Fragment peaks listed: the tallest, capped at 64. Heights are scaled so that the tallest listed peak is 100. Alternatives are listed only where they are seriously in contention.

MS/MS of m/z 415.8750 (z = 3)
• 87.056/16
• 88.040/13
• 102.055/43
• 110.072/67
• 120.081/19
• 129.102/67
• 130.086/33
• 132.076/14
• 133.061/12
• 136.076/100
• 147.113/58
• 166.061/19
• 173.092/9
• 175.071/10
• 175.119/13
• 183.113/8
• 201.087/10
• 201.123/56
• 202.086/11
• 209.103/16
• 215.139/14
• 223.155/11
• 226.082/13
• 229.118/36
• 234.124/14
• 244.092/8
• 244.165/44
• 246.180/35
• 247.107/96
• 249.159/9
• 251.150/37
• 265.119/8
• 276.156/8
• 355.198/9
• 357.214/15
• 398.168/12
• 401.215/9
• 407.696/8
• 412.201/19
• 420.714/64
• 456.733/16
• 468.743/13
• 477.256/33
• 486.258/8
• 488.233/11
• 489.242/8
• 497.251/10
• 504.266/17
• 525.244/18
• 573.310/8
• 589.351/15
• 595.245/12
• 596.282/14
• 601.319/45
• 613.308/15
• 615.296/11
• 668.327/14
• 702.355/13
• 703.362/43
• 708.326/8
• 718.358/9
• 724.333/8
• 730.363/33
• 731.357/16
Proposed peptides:
1) EYLHAQEEVK 99%
PTMs: none | Monoisotopic mass: 1244.6037 Da | Mass error: -0.4 ppm | Intensity explained: 56% | Bond coverage: 6 of 9 | Protein match: 26S proteasome regulatory subunit 6B (NEZAVI_LOCUS3231, A0A9P0H288) | Residues: 68-77 | Protein's organism: Nezara viridula | Precursor neutral mass: 1244.603 Da | Order taken from the database: E1-Y2, A5-Q6
Marked peaks: 147.11 is y1, 246.18 is y2, 504.27 is y4, 703.36 is y6, 420.71 is y7++, 477.26 is y8++, 129.10 is y1-H2O, 130.09 is y1-NH3, 357.21 is y3-H2O, 486.26 is y4-H2O, 615.30 is y5-NH3, 412.20 is y7-NH3++, 468.74 is y8-NH3++, 525.24 is b4-H2O, 596.28 is b5-H2O, 102.06 is a1, 265.12 is a2, 201.12 is internal EV-CO, 209.10 is internal HA, 223.16 is internal LH-CO, 229.12 is internal EV, 251.15 is internal LH, 110.07 is Imm-H, 136.08 is Imm-Y

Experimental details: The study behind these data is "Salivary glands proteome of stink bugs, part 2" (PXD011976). The sample is from Nezara viridula. Salivary gland proteomes of two phytophagous stink bugs, the invasive brown marmorated stink bug and the native southern green stink bug, were characterised by LC-MS/MS to compare salivary protein functions relevant to plant-insect interactions. This part of the dataset holds the southern green stink bug sample. The sample: material: salivary glands; sex and stage: mature female; extract: soluble protein extract, trypsin digest. Cleaved with trypsin. Instrument = Q Exactive Plus.